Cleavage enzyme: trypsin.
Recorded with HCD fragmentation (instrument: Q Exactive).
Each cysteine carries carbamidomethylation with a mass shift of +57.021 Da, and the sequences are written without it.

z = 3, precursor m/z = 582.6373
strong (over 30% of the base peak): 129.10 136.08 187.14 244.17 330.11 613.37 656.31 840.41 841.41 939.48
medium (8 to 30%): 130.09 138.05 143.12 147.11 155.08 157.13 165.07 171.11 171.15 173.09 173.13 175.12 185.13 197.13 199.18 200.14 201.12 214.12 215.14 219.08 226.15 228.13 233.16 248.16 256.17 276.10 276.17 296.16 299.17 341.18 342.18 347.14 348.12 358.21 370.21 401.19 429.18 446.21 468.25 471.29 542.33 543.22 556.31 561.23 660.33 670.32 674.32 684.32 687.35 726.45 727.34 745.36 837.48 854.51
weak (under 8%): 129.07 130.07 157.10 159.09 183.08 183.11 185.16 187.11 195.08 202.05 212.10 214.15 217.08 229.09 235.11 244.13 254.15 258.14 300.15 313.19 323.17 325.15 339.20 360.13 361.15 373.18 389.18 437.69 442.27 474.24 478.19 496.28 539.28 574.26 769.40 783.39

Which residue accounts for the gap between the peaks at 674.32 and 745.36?
Between the peaks lies a gap of 71.04, matching alanine (A), for which the residue mass is 71.04.

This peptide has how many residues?
The peptide has 16 residues.

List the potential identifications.
EAM[Oxidation]VNIAM[Oxidation]QIAALNPK (99%)

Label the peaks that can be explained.
129.10 = y1-H2O; 130.09 = y1-NH3; 147.11 = y1; 173.09 = a2; 183.08 = b2-H2O; 226.15 = y2-H2O; 244.17 = y2; 256.17 = internal-IAA; 299.17 = internal-NIA; 313.19 = internal-QIA; 330.11 = b3-H2O; 341.18 = y3-NH3; 347.14 = internal-AM[Oxidation]Q; 348.12 = b3; 358.21 = y3; 361.15 = internal-M[Oxidation]VN; 370.21 = internal-AALN; 389.18 = internal-M[Oxidation]QI; 429.18 = b4-H2O; 446.21 = internal-NIAM[Oxidation]; 471.29 = y4; 474.24 = internal-M[Oxidation]VNI; 542.33 = y5; 543.22 = b5-H2O; 561.23 = b5; 613.37 = y6; 656.31 = b6-H2O; 674.32 = b6; 726.45 = y7; 727.34 = b7-H2O; 745.36 = b7; 837.48 = y8-NH3; 854.51 = y8

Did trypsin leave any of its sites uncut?
Zero.

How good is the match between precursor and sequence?
By calculation the m/z is 582.6357, which means an error of +2.8 ppm.